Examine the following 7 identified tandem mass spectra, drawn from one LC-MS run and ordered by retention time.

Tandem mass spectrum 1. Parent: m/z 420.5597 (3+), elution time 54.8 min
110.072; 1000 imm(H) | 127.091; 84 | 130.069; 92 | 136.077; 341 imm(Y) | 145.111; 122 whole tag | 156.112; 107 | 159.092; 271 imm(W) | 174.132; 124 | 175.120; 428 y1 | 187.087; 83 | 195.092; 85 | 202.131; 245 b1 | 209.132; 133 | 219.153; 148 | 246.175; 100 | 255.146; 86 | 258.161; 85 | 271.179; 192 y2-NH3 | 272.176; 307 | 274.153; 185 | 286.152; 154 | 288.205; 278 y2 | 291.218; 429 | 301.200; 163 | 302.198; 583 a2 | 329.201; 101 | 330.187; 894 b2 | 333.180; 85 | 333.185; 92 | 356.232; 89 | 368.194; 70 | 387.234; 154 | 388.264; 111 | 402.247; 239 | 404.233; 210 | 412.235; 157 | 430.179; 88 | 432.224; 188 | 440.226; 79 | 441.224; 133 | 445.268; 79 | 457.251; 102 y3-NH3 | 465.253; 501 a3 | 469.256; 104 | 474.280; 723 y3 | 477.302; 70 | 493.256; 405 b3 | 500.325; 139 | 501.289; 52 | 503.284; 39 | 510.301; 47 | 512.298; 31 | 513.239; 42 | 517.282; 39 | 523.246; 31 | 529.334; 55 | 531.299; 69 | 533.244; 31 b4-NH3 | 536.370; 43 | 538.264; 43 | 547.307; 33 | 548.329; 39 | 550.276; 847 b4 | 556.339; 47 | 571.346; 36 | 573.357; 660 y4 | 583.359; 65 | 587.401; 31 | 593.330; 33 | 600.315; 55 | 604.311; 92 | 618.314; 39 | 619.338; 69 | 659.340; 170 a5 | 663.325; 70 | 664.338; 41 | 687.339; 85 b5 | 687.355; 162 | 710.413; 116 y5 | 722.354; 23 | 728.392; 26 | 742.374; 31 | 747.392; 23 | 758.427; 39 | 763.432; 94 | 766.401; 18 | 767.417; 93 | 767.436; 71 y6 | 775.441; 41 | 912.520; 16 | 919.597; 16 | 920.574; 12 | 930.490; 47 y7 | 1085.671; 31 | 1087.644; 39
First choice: (+144.10)-GQYGHVWLR
Chance of being right: 99%
Lower-ranked matches: nothing close
Precursor error: -9.5 ppm
Organism: Acidithiobacillus ferrooxidans
Observed mass: 1258.657 Da

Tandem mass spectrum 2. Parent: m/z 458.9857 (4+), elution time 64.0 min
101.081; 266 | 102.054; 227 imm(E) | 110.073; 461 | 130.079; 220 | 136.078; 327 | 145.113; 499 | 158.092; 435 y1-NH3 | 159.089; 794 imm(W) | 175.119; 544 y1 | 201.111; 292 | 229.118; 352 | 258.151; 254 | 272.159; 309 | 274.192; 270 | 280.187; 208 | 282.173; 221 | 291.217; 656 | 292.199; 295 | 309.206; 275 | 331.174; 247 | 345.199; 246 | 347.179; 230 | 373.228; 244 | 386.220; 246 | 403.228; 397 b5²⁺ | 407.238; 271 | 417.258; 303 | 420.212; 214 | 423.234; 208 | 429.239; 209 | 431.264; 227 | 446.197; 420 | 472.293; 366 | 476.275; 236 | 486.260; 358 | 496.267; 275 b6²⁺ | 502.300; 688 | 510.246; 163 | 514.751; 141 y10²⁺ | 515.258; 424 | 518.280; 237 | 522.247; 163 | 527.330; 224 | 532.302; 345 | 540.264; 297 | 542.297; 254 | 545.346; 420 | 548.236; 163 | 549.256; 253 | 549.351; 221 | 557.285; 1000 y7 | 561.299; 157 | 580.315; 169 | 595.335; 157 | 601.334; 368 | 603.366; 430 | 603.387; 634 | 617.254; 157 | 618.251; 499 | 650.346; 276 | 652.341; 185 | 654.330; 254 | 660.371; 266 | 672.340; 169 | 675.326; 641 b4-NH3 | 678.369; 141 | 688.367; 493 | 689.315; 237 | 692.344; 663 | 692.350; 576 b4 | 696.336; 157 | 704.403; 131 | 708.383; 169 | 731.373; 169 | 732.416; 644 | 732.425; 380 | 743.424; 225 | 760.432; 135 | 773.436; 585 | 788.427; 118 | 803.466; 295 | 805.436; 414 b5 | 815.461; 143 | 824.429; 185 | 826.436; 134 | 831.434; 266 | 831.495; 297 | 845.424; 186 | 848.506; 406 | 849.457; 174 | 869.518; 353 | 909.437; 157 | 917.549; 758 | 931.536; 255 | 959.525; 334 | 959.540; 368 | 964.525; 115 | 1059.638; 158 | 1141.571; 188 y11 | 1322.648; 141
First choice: (+144.10)-FREDLWERPGGGGGR
Chance of being right: 90%
Lower-ranked matches: nothing close
Precursor error: -3.4 ppm
Organism: Acidithiobacillus ferrooxidans
Observed mass: 1831.914 Da

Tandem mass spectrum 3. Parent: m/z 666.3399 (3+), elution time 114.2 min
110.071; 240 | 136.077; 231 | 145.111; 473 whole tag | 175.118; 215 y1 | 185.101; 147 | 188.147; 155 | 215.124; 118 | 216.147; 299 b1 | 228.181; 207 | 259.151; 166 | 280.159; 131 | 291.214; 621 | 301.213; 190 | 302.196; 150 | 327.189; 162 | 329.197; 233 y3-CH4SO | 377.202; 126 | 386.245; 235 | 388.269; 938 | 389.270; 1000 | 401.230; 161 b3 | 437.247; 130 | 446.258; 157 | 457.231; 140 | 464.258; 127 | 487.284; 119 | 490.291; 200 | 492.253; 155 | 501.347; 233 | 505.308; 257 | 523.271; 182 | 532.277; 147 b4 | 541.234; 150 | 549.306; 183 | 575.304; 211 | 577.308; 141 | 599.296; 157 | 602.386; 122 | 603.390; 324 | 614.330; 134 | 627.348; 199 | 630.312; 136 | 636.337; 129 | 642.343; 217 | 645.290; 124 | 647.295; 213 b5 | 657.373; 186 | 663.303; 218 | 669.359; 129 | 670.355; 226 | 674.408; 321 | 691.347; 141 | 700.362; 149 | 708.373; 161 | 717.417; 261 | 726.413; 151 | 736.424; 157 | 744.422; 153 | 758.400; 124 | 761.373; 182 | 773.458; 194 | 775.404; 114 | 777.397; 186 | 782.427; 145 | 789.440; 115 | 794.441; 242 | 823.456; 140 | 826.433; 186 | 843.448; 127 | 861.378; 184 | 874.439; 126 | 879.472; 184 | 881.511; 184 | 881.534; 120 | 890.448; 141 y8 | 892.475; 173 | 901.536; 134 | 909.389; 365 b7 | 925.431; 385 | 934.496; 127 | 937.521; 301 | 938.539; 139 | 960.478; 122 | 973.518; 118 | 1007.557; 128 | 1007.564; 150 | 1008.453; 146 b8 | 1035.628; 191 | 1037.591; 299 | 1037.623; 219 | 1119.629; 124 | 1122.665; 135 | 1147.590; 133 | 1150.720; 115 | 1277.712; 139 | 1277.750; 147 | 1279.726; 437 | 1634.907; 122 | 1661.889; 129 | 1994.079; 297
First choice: (+144.10)-AGQMDFDVVIATPDAM(+15.99)R
Chance of being right: 85%
Lower-ranked matches: (+144.10)-AGQM(+15.99)DFDVVIATPDAMR, probability 5%
Precursor error: +23.2 ppm
Organism: Acidithiobacillus ferrooxidans
Observed mass: 1995.998 Da

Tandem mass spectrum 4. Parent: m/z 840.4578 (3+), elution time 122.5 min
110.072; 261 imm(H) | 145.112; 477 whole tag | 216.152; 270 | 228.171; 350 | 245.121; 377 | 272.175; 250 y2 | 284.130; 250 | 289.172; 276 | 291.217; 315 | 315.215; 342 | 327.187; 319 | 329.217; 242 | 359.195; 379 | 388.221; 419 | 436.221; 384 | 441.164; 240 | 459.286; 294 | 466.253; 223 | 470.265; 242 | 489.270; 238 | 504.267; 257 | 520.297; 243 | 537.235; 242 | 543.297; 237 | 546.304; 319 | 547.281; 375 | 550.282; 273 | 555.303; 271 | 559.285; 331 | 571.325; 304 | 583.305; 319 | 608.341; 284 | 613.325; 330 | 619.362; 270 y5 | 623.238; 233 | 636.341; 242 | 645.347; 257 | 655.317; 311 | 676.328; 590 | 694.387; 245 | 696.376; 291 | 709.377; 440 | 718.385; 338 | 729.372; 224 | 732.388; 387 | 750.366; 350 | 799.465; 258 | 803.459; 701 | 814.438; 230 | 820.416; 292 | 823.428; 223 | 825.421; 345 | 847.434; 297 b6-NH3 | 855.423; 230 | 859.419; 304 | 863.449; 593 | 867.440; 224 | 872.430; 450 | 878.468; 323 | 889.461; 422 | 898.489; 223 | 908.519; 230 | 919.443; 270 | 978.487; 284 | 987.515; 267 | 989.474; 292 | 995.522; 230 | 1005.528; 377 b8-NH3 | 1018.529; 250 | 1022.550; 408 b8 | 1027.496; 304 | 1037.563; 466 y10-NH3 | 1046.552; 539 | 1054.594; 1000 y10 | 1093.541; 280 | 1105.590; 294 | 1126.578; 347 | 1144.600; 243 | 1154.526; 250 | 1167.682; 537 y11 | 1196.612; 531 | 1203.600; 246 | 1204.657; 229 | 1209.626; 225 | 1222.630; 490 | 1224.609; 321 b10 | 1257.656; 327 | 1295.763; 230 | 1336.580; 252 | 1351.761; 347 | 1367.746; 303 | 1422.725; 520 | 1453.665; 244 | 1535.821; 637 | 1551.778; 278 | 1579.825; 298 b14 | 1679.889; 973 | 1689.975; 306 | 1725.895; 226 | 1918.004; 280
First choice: (+144.10)-TRVSFETGMAQLGGHALFLSPR
Chance of being right: 90%
Lower-ranked matches: nothing close
Precursor error: +11.1 ppm
Observed mass: 2518.352 Da

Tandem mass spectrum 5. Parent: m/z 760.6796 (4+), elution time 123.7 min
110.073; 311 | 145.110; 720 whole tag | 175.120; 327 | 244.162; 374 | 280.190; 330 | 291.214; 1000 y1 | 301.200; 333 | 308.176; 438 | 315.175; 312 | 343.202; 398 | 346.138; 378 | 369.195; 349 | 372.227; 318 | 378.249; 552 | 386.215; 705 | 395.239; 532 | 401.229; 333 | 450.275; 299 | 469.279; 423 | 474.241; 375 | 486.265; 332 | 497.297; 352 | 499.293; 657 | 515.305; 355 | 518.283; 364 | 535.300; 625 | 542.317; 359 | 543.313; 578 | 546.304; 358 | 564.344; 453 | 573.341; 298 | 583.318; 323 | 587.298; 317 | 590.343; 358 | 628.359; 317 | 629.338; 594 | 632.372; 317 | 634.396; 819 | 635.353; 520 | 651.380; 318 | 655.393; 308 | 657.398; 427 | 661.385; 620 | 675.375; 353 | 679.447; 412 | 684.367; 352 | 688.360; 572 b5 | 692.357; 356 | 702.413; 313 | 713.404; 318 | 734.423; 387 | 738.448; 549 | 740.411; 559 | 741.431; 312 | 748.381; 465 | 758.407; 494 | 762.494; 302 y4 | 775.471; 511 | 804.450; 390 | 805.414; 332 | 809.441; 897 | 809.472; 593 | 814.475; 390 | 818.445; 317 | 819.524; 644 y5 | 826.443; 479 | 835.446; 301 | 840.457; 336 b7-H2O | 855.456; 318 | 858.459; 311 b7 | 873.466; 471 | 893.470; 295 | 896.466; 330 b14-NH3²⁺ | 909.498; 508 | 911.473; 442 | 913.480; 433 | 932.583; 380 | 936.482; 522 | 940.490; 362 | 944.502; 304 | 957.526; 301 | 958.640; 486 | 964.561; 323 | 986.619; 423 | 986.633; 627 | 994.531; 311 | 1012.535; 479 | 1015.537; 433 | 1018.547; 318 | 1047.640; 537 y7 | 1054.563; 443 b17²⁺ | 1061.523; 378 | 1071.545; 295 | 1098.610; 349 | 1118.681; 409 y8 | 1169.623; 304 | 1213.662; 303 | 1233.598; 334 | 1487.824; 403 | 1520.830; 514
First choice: (+144.10)-VVSEEIGM(+15.99)K(+144.10)LESTTLADLGQAK(+144.10)K(+144.10)
Chance of being right: 90%
Lower-ranked matches: nothing close
Precursor error: -4.2 ppm
Organism: Acidithiobacillus ferrooxidans
Observed mass: 3038.689 Da

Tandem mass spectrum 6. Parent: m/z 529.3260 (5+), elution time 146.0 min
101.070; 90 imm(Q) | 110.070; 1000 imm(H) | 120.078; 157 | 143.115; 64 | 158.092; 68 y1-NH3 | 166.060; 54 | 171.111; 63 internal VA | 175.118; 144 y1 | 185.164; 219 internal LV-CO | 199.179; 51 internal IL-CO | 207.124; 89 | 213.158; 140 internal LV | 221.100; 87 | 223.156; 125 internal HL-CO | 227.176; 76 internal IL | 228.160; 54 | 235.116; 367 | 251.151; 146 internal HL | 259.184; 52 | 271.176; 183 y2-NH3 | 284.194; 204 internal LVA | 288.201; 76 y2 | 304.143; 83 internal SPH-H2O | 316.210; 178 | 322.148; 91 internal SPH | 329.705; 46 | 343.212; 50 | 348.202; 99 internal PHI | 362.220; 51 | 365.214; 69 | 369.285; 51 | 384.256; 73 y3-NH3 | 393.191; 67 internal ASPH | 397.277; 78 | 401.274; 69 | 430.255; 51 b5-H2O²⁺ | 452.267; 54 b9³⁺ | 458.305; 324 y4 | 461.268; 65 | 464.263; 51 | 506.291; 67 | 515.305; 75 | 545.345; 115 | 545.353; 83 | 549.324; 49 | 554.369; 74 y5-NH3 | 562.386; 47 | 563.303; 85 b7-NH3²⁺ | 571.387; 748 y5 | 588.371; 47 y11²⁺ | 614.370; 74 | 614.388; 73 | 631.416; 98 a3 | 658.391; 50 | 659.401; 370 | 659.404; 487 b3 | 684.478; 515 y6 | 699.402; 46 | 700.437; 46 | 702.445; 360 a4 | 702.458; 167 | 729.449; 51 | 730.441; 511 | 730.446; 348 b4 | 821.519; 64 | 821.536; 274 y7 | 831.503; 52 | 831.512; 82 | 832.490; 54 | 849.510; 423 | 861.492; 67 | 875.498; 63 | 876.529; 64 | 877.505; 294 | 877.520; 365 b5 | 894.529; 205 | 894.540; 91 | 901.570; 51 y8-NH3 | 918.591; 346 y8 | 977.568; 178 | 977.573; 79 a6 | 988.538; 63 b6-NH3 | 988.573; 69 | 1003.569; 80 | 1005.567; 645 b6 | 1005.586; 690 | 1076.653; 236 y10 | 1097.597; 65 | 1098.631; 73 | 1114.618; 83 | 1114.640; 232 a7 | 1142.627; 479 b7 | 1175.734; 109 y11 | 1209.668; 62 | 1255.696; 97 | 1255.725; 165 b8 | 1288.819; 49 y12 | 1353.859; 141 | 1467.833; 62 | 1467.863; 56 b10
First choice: (+144.10)-K(+144.10)QNAFQHLVLVASPHILGLLR
Chance of being right: 99%
Lower-ranked matches: nothing close
Precursor error: +5.6 ppm
Organism: Acidithiobacillus ferrooxidans
Observed mass: 2641.594 Da

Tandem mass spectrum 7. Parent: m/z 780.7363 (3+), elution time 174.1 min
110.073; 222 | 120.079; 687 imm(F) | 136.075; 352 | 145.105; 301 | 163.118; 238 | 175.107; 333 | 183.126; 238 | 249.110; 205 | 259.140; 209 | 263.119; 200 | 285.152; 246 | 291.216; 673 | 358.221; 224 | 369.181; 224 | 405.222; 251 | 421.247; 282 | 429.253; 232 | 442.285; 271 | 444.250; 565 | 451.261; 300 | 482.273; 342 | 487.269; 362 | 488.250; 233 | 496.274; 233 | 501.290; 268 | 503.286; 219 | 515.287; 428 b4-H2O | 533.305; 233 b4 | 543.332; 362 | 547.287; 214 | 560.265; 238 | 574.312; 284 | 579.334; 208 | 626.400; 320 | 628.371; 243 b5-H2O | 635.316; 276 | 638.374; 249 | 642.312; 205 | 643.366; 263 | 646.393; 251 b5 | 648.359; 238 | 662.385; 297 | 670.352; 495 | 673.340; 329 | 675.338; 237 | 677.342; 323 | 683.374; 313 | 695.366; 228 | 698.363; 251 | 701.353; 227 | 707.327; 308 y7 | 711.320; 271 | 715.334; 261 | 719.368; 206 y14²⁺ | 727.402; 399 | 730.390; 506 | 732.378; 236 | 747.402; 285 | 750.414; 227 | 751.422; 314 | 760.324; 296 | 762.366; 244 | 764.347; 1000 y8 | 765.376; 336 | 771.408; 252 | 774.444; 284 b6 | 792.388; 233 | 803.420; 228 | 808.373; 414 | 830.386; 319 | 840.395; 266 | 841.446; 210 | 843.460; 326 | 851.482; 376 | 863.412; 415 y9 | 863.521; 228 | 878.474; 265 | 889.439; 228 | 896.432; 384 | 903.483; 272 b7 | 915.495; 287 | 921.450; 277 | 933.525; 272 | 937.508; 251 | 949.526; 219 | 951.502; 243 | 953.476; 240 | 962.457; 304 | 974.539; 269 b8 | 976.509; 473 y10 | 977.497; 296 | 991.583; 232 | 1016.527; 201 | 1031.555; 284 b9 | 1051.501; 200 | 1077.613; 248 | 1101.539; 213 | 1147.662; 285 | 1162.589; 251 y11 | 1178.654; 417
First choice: (+144.10)-TLSSLQEAGFWLVGMAGEGSR
Chance of being right: 99%
Lower-ranked matches: nothing close
Precursor error: +7.2 ppm
Organism: Acidithiobacillus ferrooxidans
Observed mass: 2339.187 Da

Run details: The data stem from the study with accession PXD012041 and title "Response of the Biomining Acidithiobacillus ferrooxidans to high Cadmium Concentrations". The sample material stems from Acidithiobacillus ferrooxidans ATCC 53993. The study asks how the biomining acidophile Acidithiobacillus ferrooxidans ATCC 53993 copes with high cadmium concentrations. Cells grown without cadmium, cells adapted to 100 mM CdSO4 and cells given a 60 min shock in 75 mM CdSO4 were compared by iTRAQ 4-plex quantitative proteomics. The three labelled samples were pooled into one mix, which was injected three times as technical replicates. Recorded for this sample: strain: ATCC 53993; material: cells; itraq mix: control (114), adapted to 100 mM CdSO4 (115), 60 min shock in 75 mM CdSO4 (116). Cleavage enzyme: trypsin. The instrument was TripleTOF 5600.